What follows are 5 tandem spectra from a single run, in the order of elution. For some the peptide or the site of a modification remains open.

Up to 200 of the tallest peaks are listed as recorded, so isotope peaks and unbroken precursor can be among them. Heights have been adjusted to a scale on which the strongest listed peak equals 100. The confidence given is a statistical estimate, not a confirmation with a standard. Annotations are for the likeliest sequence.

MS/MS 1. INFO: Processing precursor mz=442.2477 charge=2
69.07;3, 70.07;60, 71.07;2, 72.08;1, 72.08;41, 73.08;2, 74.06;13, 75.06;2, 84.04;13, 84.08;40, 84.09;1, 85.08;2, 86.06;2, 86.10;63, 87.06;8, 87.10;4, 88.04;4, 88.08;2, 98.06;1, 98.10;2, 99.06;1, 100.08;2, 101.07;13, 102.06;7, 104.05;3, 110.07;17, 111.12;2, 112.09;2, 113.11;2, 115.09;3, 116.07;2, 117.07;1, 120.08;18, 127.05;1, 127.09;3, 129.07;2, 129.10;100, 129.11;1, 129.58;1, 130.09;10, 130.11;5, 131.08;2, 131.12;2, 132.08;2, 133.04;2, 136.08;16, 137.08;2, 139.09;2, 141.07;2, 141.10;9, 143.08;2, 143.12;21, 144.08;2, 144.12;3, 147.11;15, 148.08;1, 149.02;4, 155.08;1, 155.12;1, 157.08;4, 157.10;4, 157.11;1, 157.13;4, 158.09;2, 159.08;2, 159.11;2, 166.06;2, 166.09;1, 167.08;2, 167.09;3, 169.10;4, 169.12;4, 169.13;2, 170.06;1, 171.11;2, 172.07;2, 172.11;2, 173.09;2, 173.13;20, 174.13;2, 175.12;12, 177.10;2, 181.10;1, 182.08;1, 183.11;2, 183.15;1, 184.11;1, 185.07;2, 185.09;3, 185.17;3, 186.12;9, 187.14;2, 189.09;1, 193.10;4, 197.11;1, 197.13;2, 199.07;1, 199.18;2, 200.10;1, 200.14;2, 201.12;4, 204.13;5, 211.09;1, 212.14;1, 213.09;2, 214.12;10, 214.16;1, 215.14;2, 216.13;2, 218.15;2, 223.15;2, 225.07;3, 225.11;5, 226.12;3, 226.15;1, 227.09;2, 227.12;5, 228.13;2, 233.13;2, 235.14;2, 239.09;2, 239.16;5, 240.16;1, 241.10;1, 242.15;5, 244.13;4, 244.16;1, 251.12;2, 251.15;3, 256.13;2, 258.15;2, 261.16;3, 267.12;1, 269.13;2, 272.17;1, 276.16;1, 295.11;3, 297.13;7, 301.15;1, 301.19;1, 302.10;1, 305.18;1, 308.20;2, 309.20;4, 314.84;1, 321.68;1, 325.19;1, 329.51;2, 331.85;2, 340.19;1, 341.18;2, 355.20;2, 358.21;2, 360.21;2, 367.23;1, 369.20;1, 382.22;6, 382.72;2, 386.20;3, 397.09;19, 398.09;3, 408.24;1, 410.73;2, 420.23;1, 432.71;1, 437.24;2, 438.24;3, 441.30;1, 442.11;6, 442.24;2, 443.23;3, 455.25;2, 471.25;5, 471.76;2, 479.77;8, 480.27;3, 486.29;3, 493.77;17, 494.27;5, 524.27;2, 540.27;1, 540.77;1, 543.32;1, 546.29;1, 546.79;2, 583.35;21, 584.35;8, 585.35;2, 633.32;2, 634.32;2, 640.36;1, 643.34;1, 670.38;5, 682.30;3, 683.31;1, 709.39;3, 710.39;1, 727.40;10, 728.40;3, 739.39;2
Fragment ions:
70.07	imm(P)
71.07	imm(P) isotope
72.08	imm(V)
73.08	imm(V) isotope
84.04	imm(E-H2O)
84.08	imm(K-NH3)
85.08	imm(K-NH3) isotope
86.10	imm(L/I)
87.10	imm(L/I) isotope
102.06	imm(E)
129.10	a1
130.09	y1-NH3
147.11	y1
157.10	b1
167.08	int. SP-H2O
185.09	int. SP
186.12	a2
214.12	b2
258.15	y2-H2O
276.16	y2
301.15	b3
308.20	int. PPL
340.19	int. PLE
437.24	int. PPLE
486.29	y4
583.35	y5
584.35	y5 isotope
585.35	y5 2nd isotope
670.38	y6
709.39	y7-H2O
727.40	y7
728.40	y7 isotope
Ranked matches:
1. [+57.0215]-VGSPPLEK, unlikely

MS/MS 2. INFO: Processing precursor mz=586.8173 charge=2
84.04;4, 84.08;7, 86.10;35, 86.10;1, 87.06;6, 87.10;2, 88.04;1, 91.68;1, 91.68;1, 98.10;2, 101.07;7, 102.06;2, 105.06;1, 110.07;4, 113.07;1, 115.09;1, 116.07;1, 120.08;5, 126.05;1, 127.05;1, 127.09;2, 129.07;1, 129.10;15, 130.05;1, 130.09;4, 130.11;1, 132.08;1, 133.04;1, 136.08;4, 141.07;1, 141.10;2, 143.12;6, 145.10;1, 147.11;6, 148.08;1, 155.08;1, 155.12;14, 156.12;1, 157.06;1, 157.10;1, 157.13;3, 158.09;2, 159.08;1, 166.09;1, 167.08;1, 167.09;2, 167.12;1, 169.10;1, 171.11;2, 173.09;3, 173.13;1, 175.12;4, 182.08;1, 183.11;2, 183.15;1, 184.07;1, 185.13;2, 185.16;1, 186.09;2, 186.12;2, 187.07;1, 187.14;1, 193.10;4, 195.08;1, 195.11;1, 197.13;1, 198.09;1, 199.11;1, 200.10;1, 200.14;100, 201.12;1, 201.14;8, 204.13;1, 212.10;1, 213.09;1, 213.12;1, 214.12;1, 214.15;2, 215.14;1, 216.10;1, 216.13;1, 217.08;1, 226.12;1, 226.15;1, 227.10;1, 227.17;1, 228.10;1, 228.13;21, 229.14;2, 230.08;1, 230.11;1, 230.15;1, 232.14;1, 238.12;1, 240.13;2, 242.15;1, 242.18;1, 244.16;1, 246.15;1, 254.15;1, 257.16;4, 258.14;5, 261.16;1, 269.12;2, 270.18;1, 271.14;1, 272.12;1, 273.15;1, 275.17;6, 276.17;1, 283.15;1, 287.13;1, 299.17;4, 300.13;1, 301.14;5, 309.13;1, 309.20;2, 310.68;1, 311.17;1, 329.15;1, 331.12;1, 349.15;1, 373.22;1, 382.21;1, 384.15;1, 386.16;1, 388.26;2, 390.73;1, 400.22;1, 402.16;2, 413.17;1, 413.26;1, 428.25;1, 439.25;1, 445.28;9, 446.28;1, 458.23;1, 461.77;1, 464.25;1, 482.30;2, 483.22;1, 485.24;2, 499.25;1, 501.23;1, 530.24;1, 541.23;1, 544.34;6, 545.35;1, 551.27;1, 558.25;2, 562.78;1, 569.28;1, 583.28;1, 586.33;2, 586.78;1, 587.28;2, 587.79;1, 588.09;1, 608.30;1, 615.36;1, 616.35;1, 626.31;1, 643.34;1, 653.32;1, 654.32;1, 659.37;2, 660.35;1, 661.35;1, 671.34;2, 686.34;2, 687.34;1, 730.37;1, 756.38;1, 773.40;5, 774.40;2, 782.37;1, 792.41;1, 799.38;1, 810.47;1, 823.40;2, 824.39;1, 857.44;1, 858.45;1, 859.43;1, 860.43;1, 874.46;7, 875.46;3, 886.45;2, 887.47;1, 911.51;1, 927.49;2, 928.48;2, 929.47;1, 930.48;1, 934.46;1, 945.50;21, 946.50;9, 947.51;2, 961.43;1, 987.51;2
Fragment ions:
84.04	imm(Q-NH3)
84.08	imm(K-NH3)
86.10	imm(L/I)
87.06	a1
87.10	imm(L/I) isotope
88.04	imm(D)
101.07	imm(Q)
129.10	y1-H2O
130.09	y1-NH3
130.11	y1-H2O isotope
143.12	int. GI-CO
145.10	int. AT-CO
147.11	y1
155.08	int. AT-H2O
157.10	int. VG
157.13	int. IA-CO
171.11	int. GI
173.09	int. AT
185.13	int. IA
198.09	int. TN-H2O
200.14	a2
201.14	a2 isotope
214.15	int. IQ-CO
216.10	int. TN
228.13	b2
229.14	b2 isotope
230.08	int. ND
242.15	int. IQ
257.16	y2-H2O
258.14	y2-NH3
269.12	int. ATN-H2O
270.18	int. VGI
272.12	int. DVG
275.17	y2
276.17	y2 isotope
287.13	int. ATN
299.17	b3
329.15	int. NDV
331.12	int. TND
382.21	b4-H2O
386.16	int. NDVG
388.26	y3
400.22	b4
402.16	int. ATND
428.25	y4-NH3
445.28	y4
446.28	y4 isotope
464.25	y9-H2O++
544.34	y5
545.35	y5 isotope
659.37	y6
857.44	y8-NH3
858.45	y8-NH3 isotope
874.46	y8
875.46	y8 isotope
927.49	y9-H2O
928.48	y9-NH3
945.50	y9
946.50	y9 isotope
Ranked matches:
1. [+57.0215]-GIATNDVGIQK, likely

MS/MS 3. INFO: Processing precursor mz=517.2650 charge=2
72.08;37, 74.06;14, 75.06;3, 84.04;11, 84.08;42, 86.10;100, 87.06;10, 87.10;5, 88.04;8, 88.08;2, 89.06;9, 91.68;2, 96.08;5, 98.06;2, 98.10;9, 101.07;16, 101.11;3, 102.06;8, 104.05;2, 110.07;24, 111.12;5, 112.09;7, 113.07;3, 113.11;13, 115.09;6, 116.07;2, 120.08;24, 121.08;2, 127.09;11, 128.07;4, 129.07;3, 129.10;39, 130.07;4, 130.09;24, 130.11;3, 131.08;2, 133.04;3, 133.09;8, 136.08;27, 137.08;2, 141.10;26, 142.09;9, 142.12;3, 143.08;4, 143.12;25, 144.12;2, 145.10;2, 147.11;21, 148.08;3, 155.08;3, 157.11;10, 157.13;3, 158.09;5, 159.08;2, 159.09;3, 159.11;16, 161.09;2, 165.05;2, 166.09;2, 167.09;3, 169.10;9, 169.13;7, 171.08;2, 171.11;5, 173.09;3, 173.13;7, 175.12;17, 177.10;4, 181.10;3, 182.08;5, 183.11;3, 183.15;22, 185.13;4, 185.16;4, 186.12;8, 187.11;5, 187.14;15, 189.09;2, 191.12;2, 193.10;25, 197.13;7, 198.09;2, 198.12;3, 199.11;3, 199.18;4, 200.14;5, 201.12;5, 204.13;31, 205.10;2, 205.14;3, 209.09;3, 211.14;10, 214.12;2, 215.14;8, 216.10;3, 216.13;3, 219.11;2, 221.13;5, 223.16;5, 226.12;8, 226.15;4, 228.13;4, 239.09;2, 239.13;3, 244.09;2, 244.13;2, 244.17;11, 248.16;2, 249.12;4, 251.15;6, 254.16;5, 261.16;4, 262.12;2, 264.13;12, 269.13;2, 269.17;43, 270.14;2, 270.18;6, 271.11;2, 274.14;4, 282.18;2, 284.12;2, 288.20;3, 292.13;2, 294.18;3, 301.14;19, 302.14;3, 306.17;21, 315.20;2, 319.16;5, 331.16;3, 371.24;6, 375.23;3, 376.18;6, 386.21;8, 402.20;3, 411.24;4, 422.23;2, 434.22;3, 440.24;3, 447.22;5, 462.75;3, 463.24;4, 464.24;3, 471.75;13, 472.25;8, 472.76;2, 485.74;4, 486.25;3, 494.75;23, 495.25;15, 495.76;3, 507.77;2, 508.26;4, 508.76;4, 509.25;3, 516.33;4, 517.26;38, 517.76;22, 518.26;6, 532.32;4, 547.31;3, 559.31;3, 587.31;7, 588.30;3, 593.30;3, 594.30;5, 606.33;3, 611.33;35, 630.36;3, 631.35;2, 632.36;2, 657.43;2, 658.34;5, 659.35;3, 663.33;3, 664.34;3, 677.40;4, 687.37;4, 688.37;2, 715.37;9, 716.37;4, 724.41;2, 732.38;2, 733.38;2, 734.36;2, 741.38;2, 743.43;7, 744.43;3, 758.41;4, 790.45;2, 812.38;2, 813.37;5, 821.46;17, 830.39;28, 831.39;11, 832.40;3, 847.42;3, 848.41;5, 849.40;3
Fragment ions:
88.04	imm(D)
112.09	imm(R-NH3)
120.08	imm(F)
121.08	imm(F) isotope
159.09	imm(W)
186.12	y1-H2O
187.11	y1-NH3
204.13	y1
205.14	y1 isotope
254.16	b2
319.16	y2
376.18	y3
422.23	b3-H2O
440.24	b3
447.22	y4
508.26	parent-H2O++
508.76	parent-NH3++
509.25	parent-NH3++ isotope
517.26	parent++
517.76	parent++ isotope
518.26	parent++ 2nd isotope
559.31	a4
587.31	b4
588.30	b4 isotope
594.30	y5
658.34	b5
659.35	b5 isotope
715.37	b6
716.37	b6 isotope
812.38	b7-H2O
813.37	b7-NH3
830.39	b7
831.39	b7 isotope
832.40	b7 2nd isotope
Ranked matches:
1. RPWFAGDK[+57.0215], unlikely
2. RPWFAGD[+57.0215]K, unlikely

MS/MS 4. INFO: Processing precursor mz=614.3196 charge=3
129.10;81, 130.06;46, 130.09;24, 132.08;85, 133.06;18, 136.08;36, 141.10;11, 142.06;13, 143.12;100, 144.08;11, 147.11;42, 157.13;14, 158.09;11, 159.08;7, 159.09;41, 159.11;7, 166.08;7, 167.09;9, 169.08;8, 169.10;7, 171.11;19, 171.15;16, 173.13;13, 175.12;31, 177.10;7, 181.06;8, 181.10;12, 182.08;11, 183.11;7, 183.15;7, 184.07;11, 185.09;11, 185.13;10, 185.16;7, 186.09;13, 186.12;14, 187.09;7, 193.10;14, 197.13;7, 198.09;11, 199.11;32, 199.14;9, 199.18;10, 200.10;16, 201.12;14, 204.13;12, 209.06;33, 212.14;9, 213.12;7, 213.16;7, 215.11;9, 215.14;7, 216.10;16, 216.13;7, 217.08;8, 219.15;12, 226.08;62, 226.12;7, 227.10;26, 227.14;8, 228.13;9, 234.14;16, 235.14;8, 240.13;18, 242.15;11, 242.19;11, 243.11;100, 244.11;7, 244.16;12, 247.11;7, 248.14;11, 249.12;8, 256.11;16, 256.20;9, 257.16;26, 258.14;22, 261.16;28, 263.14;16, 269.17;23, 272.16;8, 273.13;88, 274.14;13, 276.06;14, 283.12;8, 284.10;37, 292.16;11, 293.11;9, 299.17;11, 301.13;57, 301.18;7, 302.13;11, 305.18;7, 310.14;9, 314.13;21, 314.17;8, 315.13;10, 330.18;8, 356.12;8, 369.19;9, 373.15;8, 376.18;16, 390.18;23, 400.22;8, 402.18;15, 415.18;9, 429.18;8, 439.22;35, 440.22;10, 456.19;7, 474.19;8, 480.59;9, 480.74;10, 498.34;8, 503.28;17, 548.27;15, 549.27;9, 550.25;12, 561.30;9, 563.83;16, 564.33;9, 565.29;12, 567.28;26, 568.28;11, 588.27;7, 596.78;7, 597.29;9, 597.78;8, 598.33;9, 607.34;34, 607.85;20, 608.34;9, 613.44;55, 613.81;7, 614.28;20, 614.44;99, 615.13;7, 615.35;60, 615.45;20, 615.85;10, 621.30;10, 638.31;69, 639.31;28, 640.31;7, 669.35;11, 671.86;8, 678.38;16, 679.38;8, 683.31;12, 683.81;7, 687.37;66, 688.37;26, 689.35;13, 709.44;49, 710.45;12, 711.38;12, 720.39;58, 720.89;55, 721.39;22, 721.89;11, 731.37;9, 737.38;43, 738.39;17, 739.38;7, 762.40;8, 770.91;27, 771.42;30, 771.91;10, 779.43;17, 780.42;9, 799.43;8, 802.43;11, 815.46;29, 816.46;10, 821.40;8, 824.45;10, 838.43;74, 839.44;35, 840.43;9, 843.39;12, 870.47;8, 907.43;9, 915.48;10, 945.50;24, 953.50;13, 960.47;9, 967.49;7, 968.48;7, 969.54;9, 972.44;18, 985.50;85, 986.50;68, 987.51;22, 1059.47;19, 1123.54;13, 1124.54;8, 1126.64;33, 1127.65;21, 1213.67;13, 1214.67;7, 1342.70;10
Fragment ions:
129.10	y1-H2O
130.09	y1-NH3
147.11	y1
159.09	imm(W)
216.13	y2-H2O
234.14	y2
273.13	a2
274.14	a2 isotope
283.12	b2-H2O
284.10	b2-NH3
301.13	b2
302.13	b2 isotope
305.18	y3
314.13	int. PES
402.18	b3
415.18	int. TPES
480.59	y14+++
503.28	y5
563.83	y11++
564.33	y11++ isotope
598.33	y12-H2O++
607.34	y12++
607.85	y12++ isotope
669.35	y7-H2O
671.86	y13++
687.37	y7
688.37	y7 isotope
711.38	y14-H2O++
720.39	y14++
720.89	y14++ isotope
721.39	y14++ 2nd isotope
721.89	y14++ 3rd isotope
762.40	y15-NH3++
770.91	y15++
771.42	y15++ isotope
815.46	y8
816.46	y8 isotope
1126.64	y11
1127.65	y11 isotope
1213.67	y12
1214.67	y12 isotope
Ranked matches:
1. NWTPESPTIKPSPTASK, confident
Chemical formula: C82H129N21O27

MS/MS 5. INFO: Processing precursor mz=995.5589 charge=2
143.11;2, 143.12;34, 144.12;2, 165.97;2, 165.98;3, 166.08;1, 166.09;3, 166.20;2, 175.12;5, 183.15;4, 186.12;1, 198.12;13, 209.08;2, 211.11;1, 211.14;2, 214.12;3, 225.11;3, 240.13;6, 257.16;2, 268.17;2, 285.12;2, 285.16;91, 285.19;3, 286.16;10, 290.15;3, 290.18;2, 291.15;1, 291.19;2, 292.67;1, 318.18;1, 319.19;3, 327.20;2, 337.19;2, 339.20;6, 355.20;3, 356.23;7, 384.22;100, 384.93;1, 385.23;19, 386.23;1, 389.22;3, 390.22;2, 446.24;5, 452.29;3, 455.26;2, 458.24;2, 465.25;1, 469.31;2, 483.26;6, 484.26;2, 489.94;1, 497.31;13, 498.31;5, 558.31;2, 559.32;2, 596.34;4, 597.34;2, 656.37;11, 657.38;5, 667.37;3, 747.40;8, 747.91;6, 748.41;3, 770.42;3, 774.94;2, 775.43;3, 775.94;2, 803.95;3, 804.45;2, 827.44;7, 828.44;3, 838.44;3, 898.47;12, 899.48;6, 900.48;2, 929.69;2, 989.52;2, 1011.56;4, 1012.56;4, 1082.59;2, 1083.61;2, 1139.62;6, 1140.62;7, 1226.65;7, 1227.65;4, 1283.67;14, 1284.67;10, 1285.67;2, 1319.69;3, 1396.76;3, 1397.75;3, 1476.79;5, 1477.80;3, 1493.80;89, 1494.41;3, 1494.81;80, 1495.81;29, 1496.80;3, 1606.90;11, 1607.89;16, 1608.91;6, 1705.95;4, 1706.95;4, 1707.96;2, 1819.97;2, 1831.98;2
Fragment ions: no ion series assigned
Ranked matches: none found

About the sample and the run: Runs compare knockout and wild-type samples across two acquisition batches. The later batch pairs liver and lung samples from individual knockout and wild-type animals; the earlier batch splits samples into H and L groups. Conditions of this sample: genotype: wild type; material: liver. The proteins were cleaved with trypsin. Fragmentation technique: HCD.